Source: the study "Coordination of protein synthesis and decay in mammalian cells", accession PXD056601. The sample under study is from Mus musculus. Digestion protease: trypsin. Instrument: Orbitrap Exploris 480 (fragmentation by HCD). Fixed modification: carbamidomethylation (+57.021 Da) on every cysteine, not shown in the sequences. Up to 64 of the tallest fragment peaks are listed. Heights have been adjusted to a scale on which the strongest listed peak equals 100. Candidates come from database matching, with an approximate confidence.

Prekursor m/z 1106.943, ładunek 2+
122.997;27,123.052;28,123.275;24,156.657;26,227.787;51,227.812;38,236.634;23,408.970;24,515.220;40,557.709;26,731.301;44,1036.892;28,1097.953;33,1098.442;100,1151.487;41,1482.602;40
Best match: RENDTDSEDNSSETSNQER, probability 60%
Precursor neutral mass: 2211.871 Da
Fragment annotation: b4 = 515.220; b6 = 731.301; prec-H2O^2 = 1097.953; prec-NH3^2 = 1098.442; y10 = 1151.487; y13 = 1482.602